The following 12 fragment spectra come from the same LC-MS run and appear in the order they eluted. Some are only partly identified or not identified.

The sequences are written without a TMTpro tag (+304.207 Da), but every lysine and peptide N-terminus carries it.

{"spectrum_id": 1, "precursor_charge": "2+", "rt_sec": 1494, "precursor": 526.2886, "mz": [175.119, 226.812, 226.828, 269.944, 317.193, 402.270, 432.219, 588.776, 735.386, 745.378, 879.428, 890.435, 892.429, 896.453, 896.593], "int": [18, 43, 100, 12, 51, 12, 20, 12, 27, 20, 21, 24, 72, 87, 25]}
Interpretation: not identified

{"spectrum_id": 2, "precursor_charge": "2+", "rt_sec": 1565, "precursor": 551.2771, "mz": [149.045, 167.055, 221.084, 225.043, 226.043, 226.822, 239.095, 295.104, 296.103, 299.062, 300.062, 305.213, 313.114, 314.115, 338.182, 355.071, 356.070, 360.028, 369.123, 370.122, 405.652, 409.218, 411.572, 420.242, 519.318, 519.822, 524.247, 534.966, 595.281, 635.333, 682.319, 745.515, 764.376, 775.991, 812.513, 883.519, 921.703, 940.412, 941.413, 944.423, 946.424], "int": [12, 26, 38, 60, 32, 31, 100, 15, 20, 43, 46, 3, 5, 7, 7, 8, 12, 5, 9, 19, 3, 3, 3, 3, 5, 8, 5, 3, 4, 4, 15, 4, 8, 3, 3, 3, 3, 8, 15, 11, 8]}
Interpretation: DSGAEYR
Confidence: low
Ion assignments:
  305.213 intact tag
  338.182 y2
  420.242 b1
  595.281 y5
  635.333 b4
  682.319 y6
  764.376 b5

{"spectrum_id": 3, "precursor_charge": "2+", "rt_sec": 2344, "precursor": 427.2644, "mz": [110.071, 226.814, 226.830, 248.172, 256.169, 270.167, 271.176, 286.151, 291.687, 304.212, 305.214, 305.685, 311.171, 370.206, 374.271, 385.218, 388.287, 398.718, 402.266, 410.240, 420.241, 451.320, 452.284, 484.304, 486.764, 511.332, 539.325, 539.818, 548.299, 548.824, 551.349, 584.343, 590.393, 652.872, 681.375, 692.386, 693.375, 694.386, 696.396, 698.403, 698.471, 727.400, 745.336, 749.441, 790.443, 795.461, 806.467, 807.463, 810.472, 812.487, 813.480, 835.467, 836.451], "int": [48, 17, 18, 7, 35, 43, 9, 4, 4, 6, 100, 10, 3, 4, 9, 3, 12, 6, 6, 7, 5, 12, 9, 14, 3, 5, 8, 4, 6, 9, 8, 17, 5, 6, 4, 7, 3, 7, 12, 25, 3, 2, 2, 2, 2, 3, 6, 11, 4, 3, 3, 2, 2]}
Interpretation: no confident match

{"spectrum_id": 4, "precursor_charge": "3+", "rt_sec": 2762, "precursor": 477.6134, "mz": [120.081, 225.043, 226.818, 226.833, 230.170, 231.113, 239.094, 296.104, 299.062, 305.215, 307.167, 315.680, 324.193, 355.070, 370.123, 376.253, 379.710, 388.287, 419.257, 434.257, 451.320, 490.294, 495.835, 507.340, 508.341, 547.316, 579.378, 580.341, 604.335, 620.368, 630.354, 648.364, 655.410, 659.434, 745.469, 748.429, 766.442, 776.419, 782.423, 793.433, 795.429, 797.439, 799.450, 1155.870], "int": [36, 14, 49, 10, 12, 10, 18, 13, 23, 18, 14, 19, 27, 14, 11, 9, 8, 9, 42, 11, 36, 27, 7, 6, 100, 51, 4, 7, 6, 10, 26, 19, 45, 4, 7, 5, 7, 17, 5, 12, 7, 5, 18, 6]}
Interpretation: NAGTQFGK
Confidence: very high
Ion assignments:
  120.081 imm F
  305.215 intact tag
  419.257 b1
  451.320 y1
  490.294 b2
  508.341 y2
  547.316 b3
  620.368 a4
  630.354 b4-18
  648.364 b4
  655.410 y3
  748.429 a5
  766.442 y4-17
  776.419 b5

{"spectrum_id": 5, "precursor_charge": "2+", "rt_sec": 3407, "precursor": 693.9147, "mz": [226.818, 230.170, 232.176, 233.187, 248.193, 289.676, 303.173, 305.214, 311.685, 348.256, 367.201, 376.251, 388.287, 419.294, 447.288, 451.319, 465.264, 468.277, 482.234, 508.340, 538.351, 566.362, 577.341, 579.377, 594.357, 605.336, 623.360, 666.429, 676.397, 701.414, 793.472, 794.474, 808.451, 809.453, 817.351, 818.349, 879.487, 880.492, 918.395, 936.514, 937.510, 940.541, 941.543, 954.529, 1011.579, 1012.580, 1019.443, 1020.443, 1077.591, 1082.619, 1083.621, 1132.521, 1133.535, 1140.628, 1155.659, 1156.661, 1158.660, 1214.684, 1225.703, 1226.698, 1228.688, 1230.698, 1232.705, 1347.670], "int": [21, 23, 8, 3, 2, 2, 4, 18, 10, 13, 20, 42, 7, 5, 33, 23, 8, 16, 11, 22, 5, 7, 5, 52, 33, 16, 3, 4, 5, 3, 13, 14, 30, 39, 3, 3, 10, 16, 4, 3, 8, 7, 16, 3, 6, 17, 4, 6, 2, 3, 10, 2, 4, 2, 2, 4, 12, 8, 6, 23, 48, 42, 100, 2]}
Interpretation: AAFDVQK
Confidence: very low
Next best: AAFDQVK - very low
These differ by one swap of neighbours.
Ion assignments for the first candidate:
  305.214 intact tag
  348.256 a1
  376.251 b1
  419.294 a2
  447.288 b2
  451.319 y1
  566.362 a3
  579.377 y2
  594.357 b3
  793.472 y4
  808.451 b5
  936.514 b6
  940.541 y5
  1011.579 y6
Likely interfering peptide: YHQLTLTTGYDGSYR [z=3] - y4 482.234, b2 605.336, y7 817.351, y8 918.395, y9 1019.443, y10 1132.521

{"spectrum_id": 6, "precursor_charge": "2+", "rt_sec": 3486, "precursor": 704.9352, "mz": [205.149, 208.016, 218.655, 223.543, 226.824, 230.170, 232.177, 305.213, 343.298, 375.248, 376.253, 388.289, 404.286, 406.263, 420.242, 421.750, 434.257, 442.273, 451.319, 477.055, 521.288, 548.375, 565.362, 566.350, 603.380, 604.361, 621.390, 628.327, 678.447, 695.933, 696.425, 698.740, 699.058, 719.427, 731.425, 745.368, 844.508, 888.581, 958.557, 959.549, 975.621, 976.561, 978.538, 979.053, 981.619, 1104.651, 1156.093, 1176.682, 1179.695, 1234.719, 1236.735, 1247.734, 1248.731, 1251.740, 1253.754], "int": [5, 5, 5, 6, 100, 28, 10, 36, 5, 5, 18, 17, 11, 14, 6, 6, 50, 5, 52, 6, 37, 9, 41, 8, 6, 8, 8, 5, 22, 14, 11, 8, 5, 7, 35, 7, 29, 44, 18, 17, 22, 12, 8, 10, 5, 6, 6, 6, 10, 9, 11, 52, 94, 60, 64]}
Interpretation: ESPLLNK
Confidence: moderate
Ion assignments:
  305.213 intact tag
  406.263 a1
  434.257 b1
  451.319 y1
  521.288 b2
  565.362 y2
  678.447 y3
  695.933 parent-18(2+)
  696.425 parent-17(2+)
  731.425 b4
  844.508 b5
  888.581 y5
  958.557 b6
  975.621 y6

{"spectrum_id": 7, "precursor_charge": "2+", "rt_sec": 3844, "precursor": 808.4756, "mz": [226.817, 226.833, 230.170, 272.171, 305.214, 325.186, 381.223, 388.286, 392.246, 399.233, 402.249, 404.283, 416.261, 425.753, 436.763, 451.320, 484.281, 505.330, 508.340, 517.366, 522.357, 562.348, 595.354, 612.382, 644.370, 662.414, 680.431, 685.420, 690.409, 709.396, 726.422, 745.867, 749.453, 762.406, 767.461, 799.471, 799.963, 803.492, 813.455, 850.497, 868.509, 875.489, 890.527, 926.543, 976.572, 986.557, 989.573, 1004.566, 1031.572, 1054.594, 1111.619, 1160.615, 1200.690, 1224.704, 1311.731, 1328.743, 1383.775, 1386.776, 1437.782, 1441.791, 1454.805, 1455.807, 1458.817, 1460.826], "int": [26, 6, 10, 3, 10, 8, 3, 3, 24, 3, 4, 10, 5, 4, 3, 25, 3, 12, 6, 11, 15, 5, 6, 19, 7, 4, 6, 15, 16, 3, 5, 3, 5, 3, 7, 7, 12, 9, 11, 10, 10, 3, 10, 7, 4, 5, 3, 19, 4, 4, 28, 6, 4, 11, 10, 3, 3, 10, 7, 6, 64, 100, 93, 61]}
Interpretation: none found

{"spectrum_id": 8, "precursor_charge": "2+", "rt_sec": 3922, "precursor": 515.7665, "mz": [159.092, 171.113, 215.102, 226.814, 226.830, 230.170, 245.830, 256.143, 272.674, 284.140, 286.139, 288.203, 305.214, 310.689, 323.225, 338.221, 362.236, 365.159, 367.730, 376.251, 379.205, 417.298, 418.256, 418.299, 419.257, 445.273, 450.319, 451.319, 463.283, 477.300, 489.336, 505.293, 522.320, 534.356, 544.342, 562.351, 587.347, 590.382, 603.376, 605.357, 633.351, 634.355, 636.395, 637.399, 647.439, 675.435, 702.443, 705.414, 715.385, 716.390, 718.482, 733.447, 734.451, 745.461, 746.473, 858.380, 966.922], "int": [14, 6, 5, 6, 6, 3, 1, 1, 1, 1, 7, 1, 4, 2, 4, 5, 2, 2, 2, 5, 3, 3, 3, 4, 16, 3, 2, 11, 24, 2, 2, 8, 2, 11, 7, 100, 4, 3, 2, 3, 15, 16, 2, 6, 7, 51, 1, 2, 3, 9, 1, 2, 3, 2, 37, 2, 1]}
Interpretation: unidentified

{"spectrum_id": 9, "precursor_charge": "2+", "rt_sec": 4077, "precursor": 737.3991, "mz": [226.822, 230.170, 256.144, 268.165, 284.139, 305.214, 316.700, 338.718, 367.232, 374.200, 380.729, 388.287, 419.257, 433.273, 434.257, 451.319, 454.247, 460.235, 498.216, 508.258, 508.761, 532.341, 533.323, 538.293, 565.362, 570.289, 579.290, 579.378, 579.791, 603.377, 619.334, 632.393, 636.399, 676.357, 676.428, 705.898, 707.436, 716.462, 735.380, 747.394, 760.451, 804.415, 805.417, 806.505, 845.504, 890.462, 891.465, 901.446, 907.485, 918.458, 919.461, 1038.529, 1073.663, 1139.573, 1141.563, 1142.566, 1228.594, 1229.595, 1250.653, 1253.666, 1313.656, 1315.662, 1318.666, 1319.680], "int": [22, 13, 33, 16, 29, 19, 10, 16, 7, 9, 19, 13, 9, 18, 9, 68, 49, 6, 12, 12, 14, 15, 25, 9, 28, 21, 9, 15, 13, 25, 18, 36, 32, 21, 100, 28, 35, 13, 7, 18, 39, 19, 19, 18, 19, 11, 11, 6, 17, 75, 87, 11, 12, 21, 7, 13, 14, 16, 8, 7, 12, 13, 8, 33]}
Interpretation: unidentified
Several fragments fit a peptide of similar m/z: EVVQM[Oxidation]MTPAVVAANK [z=3] - y1 451.319, b2 533.323, y2 565.362, b3 632.393, y3 636.399, y4 707.436, b4 760.451, y5 806.505, b5 907.485, b6 1038.529, y8 1073.663, b7 1139.573

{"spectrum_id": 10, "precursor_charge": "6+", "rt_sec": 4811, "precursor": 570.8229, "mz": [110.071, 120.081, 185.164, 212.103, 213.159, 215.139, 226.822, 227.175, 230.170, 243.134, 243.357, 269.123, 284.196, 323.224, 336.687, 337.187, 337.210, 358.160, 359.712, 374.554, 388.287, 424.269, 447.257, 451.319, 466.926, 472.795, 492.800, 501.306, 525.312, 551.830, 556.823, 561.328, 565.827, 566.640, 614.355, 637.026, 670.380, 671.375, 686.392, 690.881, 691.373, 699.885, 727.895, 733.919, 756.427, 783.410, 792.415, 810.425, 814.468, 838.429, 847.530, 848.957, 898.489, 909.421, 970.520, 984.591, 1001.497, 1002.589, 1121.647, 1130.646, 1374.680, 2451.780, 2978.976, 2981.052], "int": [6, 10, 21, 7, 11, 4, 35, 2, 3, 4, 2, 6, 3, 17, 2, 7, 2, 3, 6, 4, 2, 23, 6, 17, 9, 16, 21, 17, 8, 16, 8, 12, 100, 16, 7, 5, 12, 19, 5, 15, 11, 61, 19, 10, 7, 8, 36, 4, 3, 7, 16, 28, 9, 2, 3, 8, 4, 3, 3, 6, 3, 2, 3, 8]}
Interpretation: not identified

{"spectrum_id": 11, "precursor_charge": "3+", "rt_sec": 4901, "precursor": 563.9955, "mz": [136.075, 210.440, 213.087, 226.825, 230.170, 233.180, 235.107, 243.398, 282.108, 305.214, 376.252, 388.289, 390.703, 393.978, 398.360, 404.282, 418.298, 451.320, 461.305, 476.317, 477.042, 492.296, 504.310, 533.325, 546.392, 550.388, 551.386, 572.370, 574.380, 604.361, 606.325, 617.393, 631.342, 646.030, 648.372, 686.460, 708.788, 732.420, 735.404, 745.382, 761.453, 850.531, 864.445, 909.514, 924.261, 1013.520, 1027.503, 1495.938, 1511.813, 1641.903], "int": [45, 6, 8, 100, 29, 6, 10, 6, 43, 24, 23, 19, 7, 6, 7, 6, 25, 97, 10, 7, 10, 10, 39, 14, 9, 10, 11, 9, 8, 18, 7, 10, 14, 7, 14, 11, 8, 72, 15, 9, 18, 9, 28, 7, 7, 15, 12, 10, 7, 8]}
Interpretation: VEAMEYVLK
Confidence: high
Ion assignments:
  136.075 imm Y
  305.214 intact tag
  404.282 b1
  451.320 y1
  533.325 b2
  546.392 y2-18
  604.361 b3
  735.404 b4
  864.445 b5
  1027.503 b6

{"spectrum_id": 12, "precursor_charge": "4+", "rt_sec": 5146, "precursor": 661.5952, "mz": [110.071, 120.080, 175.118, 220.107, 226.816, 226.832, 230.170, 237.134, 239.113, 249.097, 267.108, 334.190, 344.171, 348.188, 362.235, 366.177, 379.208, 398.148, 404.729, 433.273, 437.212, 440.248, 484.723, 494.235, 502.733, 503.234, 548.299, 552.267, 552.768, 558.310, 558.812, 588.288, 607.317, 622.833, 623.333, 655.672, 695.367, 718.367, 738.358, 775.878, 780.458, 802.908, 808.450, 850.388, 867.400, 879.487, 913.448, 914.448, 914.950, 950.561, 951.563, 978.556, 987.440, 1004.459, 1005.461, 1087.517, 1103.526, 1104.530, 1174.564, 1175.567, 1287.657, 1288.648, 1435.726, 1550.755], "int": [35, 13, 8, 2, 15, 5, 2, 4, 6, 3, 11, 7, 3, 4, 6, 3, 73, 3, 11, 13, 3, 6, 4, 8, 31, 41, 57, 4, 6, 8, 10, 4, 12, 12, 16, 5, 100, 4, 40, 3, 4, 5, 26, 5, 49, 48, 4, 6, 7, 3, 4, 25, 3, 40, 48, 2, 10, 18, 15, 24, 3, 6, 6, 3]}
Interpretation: no confident match

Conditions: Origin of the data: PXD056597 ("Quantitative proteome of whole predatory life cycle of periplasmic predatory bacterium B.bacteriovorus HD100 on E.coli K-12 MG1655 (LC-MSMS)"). In terms of species, the sample is from Bdellovibrio bacteriovorus HD100. Experimental condition: strain: HD100 and K-12 MG1655; material: cell pellet; genotype: wild type; medium: Ca/HEPES buffer. Peptides were generated by digestion with trypsin. Tandem mass spectra were obtained on Orbitrap Fusion Lumos.